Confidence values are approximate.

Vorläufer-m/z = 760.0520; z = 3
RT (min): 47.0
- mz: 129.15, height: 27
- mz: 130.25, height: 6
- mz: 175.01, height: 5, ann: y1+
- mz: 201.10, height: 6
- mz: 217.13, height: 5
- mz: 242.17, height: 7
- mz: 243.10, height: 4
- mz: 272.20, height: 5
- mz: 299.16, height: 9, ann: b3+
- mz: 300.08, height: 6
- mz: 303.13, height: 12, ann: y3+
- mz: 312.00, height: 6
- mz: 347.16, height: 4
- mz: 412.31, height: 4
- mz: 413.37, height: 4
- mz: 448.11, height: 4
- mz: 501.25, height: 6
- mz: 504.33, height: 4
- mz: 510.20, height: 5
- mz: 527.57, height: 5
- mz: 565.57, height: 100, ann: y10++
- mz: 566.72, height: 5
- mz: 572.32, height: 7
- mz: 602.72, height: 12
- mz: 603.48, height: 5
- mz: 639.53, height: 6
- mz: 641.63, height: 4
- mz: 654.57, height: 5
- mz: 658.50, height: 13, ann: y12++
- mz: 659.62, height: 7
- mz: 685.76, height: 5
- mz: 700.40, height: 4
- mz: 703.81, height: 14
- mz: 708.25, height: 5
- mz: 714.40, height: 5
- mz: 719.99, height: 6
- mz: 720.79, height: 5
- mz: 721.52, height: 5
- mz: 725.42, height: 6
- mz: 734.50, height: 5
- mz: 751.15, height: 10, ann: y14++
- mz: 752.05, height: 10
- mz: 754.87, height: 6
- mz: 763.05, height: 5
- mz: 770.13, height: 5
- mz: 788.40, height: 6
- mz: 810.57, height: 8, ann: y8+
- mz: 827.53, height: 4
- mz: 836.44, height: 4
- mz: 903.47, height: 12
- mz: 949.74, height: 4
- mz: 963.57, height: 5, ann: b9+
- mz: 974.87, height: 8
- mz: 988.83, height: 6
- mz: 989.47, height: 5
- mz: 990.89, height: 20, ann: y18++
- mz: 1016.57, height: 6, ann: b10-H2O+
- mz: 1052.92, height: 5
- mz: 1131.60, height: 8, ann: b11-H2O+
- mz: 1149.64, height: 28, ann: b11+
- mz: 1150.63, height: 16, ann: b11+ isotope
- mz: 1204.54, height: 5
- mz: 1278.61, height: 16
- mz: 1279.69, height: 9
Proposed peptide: AARPAFYADADYRPLPAEGAR
Conf.: probable, 90%
Modifications: none
Theoretical neutral mass: 2277.1291 Da
Cleavages seen: 7 of 20
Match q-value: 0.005
Neutral mass: 2277.134 Da
Residues the ladder does not order: A1-R3, P4-Y7, A8-D9, A10-D11, Y12-R13, P14-E18, G19-A20

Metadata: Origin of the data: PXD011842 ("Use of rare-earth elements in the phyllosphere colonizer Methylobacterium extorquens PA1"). Organism of origin: Methylorubrum extorquens PA1. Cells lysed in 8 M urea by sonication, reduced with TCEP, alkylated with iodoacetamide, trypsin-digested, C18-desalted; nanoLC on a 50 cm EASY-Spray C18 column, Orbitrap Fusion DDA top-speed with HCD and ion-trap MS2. Sample conditions: strain: PA1; material: bacterial cells. enzyme=trypsin. Instrument: Orbitrap Fusion (fragmentation by HCD). Expect fragment mass errors of up to 0.5 m/z.